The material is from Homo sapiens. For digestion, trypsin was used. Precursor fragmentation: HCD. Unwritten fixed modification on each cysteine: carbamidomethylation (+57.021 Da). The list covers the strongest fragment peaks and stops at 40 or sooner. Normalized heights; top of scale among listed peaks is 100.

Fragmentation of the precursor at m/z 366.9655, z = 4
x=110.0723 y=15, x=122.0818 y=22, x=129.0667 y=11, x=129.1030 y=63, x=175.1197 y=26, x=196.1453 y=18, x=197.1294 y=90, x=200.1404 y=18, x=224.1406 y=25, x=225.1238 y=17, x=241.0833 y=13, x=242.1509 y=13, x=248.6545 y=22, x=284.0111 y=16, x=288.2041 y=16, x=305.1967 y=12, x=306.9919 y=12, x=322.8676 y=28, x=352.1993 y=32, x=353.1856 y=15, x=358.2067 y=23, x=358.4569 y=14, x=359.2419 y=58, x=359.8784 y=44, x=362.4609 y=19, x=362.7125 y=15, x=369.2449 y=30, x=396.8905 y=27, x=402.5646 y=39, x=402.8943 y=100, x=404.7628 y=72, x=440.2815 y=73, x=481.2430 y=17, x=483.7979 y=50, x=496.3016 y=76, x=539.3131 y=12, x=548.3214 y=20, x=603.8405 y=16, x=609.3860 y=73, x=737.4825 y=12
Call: QLQESAAKLHALR [99%]
Mods: none
Formula: C63H109N21O19
Theoretical neutral mass: 1463.8209 Da
Bond coverage: 11 of 12
From protein: HAUS augmin-like complex subunit 7 (HAUS7, Q99871)
Position in protein: 221-233
Species: Homo sapiens
Fragment ions: H immonium at 110.0723, y1 at 175.1197, internal AK at 200.1404, b2-H2O at 224.1406, b2-NH3 at 225.1238, b2 at 242.1509, y4++ at 248.6545, y2 at 288.2041, y5++ at 305.1967, y9+++ at 322.8676, b3-H2O at 352.1993, b3-NH3 at 353.1856, y3 at 359.2419, p-H2O++++ at 362.4609, p-H2O++++ iso1 at 362.7125, y6++ at 369.2449, y7++ at 404.7628, y8++ at 440.2815, b4-H2O at 481.2430, y9++ at 483.7979, y4 at 496.3016, y10-H2O++ at 539.3131, y10++ at 548.3214, y11-NH3++ at 603.8405, y5 at 609.3860, y6 at 737.4825